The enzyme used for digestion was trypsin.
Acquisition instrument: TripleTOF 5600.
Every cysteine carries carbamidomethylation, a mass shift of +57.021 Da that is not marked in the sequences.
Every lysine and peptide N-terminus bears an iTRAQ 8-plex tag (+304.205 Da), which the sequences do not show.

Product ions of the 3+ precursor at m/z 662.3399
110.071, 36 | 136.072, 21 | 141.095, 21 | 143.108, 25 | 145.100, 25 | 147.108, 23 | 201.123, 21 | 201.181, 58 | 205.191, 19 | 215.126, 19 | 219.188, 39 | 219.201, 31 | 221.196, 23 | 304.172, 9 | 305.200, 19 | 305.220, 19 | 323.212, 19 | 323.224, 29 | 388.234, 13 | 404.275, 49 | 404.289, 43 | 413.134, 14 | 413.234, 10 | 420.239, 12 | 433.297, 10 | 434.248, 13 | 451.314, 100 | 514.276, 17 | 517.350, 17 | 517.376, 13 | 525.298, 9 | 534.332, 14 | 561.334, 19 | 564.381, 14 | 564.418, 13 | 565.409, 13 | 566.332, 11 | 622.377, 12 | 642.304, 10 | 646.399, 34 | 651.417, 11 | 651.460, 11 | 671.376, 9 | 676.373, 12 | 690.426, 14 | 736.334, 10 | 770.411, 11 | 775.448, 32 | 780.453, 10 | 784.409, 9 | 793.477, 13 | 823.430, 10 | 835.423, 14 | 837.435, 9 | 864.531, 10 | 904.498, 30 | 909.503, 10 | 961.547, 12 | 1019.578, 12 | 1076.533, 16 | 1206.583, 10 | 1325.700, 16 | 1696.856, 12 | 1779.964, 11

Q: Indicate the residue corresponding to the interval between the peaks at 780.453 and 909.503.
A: The match is glutamate (E): gap 129.050, residue mass 129.043.

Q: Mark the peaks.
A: y(1) +K (451.31) | y(2) +L (564.42) | y(3) +S (651.42) | y(4) +E (780.45) | y(5) +E (909.50) | b(1) +V (404.28) | b(2) +L (517.38) | b(3) +E (646.40) | b(4) +E (775.45) | b(5) +E (904.50) | b(6) +G (961.55) | b(7) +D (1076.53) | y(1)-H2O (433.30)

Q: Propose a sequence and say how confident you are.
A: VLEEEGDEESLK
Certainty: confident
Alternative assignments: n/a

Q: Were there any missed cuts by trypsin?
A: Zero.

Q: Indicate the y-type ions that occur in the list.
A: y1, y2, y3, y4 and y5.

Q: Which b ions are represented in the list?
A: b1, b2, b3, b4, b5, b6 and b7.

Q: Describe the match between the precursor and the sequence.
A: The m/z calculates to 662.3560, so the error is -24.3 ppm.